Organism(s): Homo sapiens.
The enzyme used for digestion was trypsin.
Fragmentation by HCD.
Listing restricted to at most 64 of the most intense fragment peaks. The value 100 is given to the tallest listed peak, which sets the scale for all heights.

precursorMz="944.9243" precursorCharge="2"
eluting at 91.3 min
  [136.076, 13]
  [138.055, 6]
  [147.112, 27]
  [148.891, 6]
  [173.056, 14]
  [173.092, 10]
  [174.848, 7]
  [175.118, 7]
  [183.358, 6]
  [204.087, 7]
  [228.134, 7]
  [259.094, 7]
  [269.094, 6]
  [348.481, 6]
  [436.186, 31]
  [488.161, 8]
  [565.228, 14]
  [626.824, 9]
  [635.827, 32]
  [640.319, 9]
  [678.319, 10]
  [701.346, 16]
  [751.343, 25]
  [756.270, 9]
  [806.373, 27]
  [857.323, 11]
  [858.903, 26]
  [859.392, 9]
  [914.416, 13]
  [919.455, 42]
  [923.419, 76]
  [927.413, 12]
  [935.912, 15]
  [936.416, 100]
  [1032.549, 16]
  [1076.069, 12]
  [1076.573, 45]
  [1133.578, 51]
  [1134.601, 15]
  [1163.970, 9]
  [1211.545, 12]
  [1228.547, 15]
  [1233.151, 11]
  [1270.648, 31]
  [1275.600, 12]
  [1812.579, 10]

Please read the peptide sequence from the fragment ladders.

The precursor m/z of 944.9243 at charge 2+ translates to a neutral mass of 1887.834 Da.

Stepping through the y ions from the C-terminus, beginning from water plus a proton (19.018):
y1 147.112: +128.094 = K
y3 436.186: +289.074 = a gap, perhaps C(+57.02) + E
y4 565.228: +129.042 = E
y5 678.319: +113.091 = L/I
y6 806.373: +128.054 = Q
y7 919.455: +113.082 = L/I
y8 1032.549: +113.094 = L/I
y9 1133.578: +101.029 = T
y10 1270.648: +137.070 = H
Remaining mass between the last y ion and MH+: 618.19 = a stretch of undetermined residues

b ladder (N-terminus first), start = proton (1.007):
b 173.056: +172.049 = a gap, perhaps D + G
b 488.161: +315.105 = a gap, perhaps E + W
b 756.270: +268.109 = a gap, perhaps H + M
b 857.323: +101.053 = T
b 1211.545: +354.222 = a stretch of undetermined residues

Between the cleavages of b 488.161 and y 1270.648, by the precursor mass: 131.04 = M

That gives [gap 172.049][gap 315.105]MHTLLQLE[gap 289.074]K; these steps do not settle the rest. L is written for L/I.

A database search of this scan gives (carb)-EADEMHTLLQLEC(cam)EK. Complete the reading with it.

(carb)-E accounts for the 172.049 gap (calc. 172.048).
ADE accounts for the 315.105 gap (calc. 315.107).
C(cam)E accounts for the 289.074 gap (calc. 289.073).
Total: 1887.834 Da calculated, 1887.834 Da from the precursor.

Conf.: 99%
What each peak is: 147.112 = y1; 436.186 = y3; 565.228 = y4; 678.319 = y5; 806.373 = y6; 919.455 = y7; 1032.549 = y8; 1133.578 = y9; 1270.648 = y10; 635.827 = y10(2+); 701.346 = y11(2+); 858.903 = y14(2+); 173.056 = b1; 488.161 = b4; 756.270 = b6; 857.323 = b7; 1211.545 = b10; 626.824 = y10-H2O(2+); 935.912 = p-H2O(2+); 936.416 = p-NH3(2+)